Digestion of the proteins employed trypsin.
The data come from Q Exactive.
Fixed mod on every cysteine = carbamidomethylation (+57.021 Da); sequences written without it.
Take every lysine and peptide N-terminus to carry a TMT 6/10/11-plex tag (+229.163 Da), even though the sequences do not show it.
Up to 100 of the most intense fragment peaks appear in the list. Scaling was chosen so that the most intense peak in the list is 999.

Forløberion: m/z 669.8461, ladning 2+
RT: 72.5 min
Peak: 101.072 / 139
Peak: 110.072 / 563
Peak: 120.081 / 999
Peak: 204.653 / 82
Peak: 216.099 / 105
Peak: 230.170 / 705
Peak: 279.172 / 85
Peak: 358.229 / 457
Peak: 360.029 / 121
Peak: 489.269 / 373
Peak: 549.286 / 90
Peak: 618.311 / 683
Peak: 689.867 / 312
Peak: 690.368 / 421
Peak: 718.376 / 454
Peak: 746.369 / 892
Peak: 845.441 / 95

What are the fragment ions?
279.17: y2 +FL | 358.23: b1 +Q | 489.27: b2 +M | 618.31: b3 +E | 746.37: b4 +Q | 845.44: b5 +V | 718.38: a4 | 216.10: internal SQ | 101.07: immonium Q | 120.08: immonium F | 230.17: tag ion

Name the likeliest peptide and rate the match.
#1 QMEQVSQFL (confidence 0.99)

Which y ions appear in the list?
y2.

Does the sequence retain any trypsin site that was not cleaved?
Missed sites: 0.

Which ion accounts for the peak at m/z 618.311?
Identity of m/z 618.311: b3 - the first 3 residues (QME), charge 1+.

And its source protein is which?
Transgelin (tagln, A0A8M9QHD6), residues 94 to 102.